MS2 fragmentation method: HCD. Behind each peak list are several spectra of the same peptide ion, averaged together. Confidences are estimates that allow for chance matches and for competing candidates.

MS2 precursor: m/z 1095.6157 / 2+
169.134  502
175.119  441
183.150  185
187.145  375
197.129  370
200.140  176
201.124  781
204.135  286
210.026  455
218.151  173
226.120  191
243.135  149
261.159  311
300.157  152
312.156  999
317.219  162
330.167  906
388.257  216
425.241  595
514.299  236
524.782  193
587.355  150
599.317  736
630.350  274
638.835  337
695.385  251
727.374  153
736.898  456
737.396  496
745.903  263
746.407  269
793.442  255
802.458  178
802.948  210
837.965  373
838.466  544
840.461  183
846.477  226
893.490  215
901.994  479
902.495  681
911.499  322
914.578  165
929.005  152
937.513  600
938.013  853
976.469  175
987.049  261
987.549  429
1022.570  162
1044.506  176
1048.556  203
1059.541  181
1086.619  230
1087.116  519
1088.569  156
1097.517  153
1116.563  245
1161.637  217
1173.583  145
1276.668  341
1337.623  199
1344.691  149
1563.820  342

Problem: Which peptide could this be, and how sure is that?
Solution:
1. ERVVDQLAHIDLTLAQAVAK | 98%

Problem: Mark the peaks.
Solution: 218.151 -> y2, 317.219 -> y3, 388.257 -> y4, 587.355 -> y6, 914.578 -> y9, 599.317 -> b5, 727.374 -> b6, 840.461 -> b7, 911.499 -> b8, 1048.556 -> b9, 1161.637 -> b10, 1276.668 -> b11, 638.835 -> b11^2, 695.385 -> b12^2, 745.903 -> b13^2, 837.965 -> b15^2, 901.994 -> b16^2, 937.513 -> b17^2, 987.049 -> b18^2, 1022.570 -> b19^2, 200.140 -> y2-H2O, 201.124 -> y2-NH3, 893.490 -> b8-H2O, 736.898 -> b13-H2O^2, 737.396 -> b13-NH3^2, 793.442 -> b14-H2O^2, 929.005 -> b17-NH3^2, 1086.619 -> precursor-H2O^2, 1087.116 -> precursor-NH3^2, 312.156 -> internal-DLT-H2O, 330.167 -> internal-DLT, 746.407 -> b13^2 M+1, 838.466 -> b15^2 M+1, 902.495 -> b16^2 M+1, 938.013 -> b17^2 M+1, 987.549 -> b18^2 M+1

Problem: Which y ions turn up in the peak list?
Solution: y2, y3, y4, y6 and y9.

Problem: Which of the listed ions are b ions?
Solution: b5, b6, b7, b8, b9, b10, b11, b12, b13, b15, b16, b17, b18 and b19.